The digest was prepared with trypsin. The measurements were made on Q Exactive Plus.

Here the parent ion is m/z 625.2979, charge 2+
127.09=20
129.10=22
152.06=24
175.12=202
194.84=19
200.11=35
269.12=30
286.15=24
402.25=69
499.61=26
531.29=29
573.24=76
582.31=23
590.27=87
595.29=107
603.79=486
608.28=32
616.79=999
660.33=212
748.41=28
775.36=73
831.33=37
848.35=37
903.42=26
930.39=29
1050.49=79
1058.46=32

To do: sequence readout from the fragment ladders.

At charge 2+, a precursor m/z of 625.2979 gives a neutral mass of 1248.581 Da.

y series | from C-terminus | start H2O + H+ (19.018):
y1 175.12: +156.10 = R
y3 402.25: +227.13 = a gap that fits A + R, or L/I + N, or Q + V (order open)
y4 531.29: +129.04 = E
y5 660.33: +129.04 = E
y6 775.36: +115.03 = D
y7 903.42: +128.06 = Q
y8 1050.49: +147.07 = F
Between the last y ion and the whole peptide (MH+): 199.10 = a gap that fits A + Q (order open)

b series, reading in from the N-terminus, initial value a proton (1.007):
b ion 200.11: +199.10 = a gap that fits A + Q (order open)
b ion 590.27: +390.16 = an unassigned stretch
b ion 848.35: +258.08 = possibly E + E
(MH+ - H2O) less the final b ion: 383.23 = an unassigned stretch

Putting the steps together: [199.10 Da]FQDEE[227.13 Da]R. This is not a full sequence.

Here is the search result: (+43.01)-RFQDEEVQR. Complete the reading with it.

The gap of 199.10 is (+43.01)-R, calculated 199.107.
The gap of 227.13 is VQ, calculated 227.127.
The peptide's calculated mass is 1248.585 Da.

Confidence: 0.90
Matched peaks: 175.12 y1, 200.11 b1, 286.15 y2-NH3, 402.25 y3, 531.29 y4, 573.24 b4-NH3, 590.27 b4, 616.79 precursor-NH3++, 660.33 y5, 775.36 y6, 831.33 b6-NH3, 848.35 b6, 903.42 y7, 930.39 b7-NH3, 1050.49 y8, 1058.46 b8-NH3